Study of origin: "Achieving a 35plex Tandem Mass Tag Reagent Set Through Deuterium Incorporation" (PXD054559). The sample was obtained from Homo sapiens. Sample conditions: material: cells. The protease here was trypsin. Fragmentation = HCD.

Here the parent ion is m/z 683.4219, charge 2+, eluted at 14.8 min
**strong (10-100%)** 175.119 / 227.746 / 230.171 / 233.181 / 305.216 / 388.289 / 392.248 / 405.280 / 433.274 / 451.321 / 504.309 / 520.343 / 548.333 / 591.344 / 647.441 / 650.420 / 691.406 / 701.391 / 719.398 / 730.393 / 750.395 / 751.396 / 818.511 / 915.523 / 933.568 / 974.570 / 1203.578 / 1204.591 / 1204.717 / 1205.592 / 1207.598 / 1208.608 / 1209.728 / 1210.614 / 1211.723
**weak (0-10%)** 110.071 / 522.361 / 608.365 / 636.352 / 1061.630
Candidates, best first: {"[TMTpro]-QASQPVK[TMTpro]": 0.98}
Modifications: a TMTpro tag on the N-terminus and a TMTpro tag on K7
Chemical formula: C48[13C]14H106N12[15N]4O17
Share of listed intensity explained: 44%
Species: Homo sapiens
Precursor neutral mass: 1364.829 Da
Order not fixed by the main ion series: P5-V6
Peak labels:
m/z 305.216: cleaved tag
m/z 405.280: a1
m/z 433.274: b1
m/z 451.321: y1
m/z 504.309: b2
m/z 591.344: b3
m/z 647.441: y3
m/z 691.406: a4
m/z 701.391: b4-H2O
m/z 719.398: b4
m/z 915.523: b6
m/z 933.568: y6